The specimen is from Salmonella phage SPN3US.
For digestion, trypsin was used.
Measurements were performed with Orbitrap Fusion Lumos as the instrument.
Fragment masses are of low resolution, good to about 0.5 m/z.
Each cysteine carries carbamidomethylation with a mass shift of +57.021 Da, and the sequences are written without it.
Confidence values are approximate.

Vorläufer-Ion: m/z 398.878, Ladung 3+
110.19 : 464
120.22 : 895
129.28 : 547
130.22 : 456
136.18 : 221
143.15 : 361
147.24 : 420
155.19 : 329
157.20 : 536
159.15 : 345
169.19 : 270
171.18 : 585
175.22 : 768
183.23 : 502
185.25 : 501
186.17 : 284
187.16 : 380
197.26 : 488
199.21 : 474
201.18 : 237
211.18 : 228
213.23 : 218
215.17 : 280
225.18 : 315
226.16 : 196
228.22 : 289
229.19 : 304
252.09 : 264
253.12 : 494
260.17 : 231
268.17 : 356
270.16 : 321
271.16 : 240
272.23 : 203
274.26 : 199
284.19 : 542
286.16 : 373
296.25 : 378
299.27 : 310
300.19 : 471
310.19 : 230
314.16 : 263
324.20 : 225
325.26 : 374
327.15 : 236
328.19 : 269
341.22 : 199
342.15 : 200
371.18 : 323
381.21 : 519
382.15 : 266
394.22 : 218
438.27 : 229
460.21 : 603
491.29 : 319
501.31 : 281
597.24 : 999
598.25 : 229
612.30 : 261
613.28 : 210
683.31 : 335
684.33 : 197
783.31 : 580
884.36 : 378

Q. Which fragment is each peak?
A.
y2 +VR	274.26
y3 +W	460.21
y4 +H	597.24
y5 +W	783.31
y6 +T	884.36
y7++ +P	491.29
immonium H	110.19
immonium W	159.15

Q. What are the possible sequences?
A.
- VGGPTWHWVR: 0.99

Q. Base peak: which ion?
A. The ion y4 accounts for m/z 597.24: the last 4 residues (HWVR), charge 1+.

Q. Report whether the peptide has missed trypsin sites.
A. No, none.